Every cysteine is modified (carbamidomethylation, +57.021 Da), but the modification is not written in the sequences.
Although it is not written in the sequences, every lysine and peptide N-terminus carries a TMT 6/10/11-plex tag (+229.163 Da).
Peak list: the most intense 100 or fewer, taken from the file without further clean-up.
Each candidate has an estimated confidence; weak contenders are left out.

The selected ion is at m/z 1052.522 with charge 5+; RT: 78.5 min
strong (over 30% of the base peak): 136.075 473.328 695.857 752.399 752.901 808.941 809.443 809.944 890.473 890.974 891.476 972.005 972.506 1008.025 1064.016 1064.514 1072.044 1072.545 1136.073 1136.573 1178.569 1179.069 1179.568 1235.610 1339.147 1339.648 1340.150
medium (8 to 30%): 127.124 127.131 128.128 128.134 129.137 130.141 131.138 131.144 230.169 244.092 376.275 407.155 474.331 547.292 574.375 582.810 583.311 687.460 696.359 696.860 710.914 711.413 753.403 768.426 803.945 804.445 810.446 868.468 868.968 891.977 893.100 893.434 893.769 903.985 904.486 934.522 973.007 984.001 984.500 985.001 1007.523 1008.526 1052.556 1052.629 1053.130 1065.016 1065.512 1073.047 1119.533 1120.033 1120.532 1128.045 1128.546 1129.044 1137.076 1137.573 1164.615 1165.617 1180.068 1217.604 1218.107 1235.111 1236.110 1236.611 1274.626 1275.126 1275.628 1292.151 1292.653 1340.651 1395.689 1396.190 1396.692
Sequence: RHPYFYAPELLYYAEQYNEILTQCCAEADKESCLTPK
How sure: 99%
Mods: only the fixed ones
Formula: C228[13C]12H360N53[15N]3O70S3
Theoretical neutral mass: 5257.5808 Da
Cleavages seen: 28 of 36
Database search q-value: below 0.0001
Species: Mus musculus
Neutral mass: 5257.574 Da
Order taken from the database: R1-Y6, P8-E9, K30-E31, S32-C33
Peak assignments: 376.275 (y1), 473.328 (y2), 574.375 (y3), 687.460 (y4), 934.522 (y6), 710.914 (y8^2+), 768.426 (y9^2+), 803.945 (y10^2+), 868.468 (y11^2+), 903.985 (y12^2+), 984.001 (y13^2+), 1064.016 (y14^2+), 1128.045 (y15^2+), 1178.569 (y16^2+), 1235.111 (y17^2+), 547.292 (b6^2+), 1164.615 (b7), 582.810 (b7^2+), 695.857 (b9^2+), 752.399 (b10^2+), 808.941 (b11^2+), 890.473 (b12^2+), 972.005 (b13^2+), 1007.523 (b14^2+), 1072.044 (b15^2+), 1136.073 (b16^2+), 1217.604 (b17^2+), 1274.626 (b18^2+), 1339.147 (b19^2+), 893.100 (b19^3+), 1395.689 (b20^2+), 1119.533 (y15-NH3^2+), 244.092 (int. NE), 407.155 (int. YNE), 136.075 (Imm-Y), 230.169 (whole tag), 127.124 (reporter ion), 127.131 (reporter ion), 128.128 (reporter ion), 128.134 (reporter ion), 129.137 (reporter ion), 130.141 (reporter ion), 131.138 (reporter ion), 131.144 (reporter ion), 474.331 (y2 iso1), 583.311 (b7^2+ iso1), 696.359 (b9^2+ iso1), 696.860 (b9^2+ iso2), 711.413 (y8^2+ iso1), 752.901 (b10^2+ iso1), 753.403 (b10^2+ iso2), 804.445 (y10^2+ iso1), 809.443 (b11^2+ iso1), 809.944 (b11^2+ iso2), 810.446 (b11^2+ iso3), 868.968 (y11^2+ iso1), 890.974 (b12^2+ iso1), 891.476 (b12^2+ iso2), 891.977 (b12^2+ iso3), 893.434 (b19^3+ iso1), 893.769 (b19^3+ iso2), 904.486 (y12^2+ iso1), 972.506 (b13^2+ iso1), 973.007 (b13^2+ iso2), 984.500 (y13^2+ iso1), 985.001 (y13^2+ iso2), 1008.025 (b14^2+ iso1), 1008.526 (b14^2+ iso2), 1064.514 (y14^2+ iso1), 1065.016 (y14^2+ iso2), 1065.512 (y14^2+ iso3), 1072.545 (b15^2+ iso1), 1073.047 (b15^2+ iso2), 1120.033 (y15-NH3^2+ iso1), 1120.532 (y15-NH3^2+ iso2), 1128.546 (y15^2+ iso1), 1129.044 (y15^2+ iso2), 1136.573 (b16^2+ iso1), 1137.076 (b16^2+ iso2), 1137.573 (b16^2+ iso3), 1165.617 (b7 iso1), 1179.069 (y16^2+ iso1), 1179.568 (y16^2+ iso2), 1180.068 (y16^2+ iso3), 1218.107 (b17^2+ iso1), 1235.610 (y17^2+ iso1), 1236.110 (y17^2+ iso2), 1236.611 (y17^2+ iso3), 1275.126 (b18^2+ iso1), 1275.628 (b18^2+ iso2), 1339.648 (b19^2+ iso1), 1340.150 (b19^2+ iso2), 1340.651 (b19^2+ iso3), 1396.190 (b20^2+ iso1), 1396.692 (b20^2+ iso2)

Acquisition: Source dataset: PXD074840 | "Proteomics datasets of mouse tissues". The specimen is from Mus musculus. Sample details: strain: C57BL/6N; sex: male and female mixed in TMT set. The protein sample was treated with trypsin for digestion. Instrument used: Orbitrap Exploris 240. Fragmentation used: HCD.